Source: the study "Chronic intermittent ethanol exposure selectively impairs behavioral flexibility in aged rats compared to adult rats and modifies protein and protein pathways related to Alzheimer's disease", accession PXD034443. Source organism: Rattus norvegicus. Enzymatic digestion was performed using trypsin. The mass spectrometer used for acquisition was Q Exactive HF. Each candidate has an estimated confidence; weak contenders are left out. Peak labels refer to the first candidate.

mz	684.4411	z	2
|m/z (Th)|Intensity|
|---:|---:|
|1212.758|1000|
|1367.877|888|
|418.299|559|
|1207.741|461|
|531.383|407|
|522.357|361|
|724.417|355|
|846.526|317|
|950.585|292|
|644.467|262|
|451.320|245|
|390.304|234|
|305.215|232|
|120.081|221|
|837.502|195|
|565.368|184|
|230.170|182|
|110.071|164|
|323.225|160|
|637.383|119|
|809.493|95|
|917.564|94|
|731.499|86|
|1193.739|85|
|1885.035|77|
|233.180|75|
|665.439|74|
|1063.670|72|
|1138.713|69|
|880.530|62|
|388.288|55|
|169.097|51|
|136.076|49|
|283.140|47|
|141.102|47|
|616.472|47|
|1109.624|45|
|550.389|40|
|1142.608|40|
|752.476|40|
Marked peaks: y(1) +K[TMTpro] at 451.320 | y(2) +A at 522.357 | y(3) +D at 637.383 | y(4) +S at 724.417 | y(5) +I at 837.502 | y(6) +L at 950.585 | b(1) +[TMTpro]-I at 418.299 | b(2) +L at 531.383 | b(3) +I at 644.467 | b(4) +S at 731.499 | b(5) +D at 846.526 | b(6) +A at 917.564 | a(1) at 390.304 | a(3) at 616.472 | prec at 1367.877 | whole tag at 305.215
Likeliest peptide: [TMTpro]-ILISDAK[TMTpro]
Confidence in the match: 99%
Mass error: -0.3 ppm
Cleavages seen: 6 of 6
Protein's organism: Rattus norvegicus
Order not shown by the fragments: none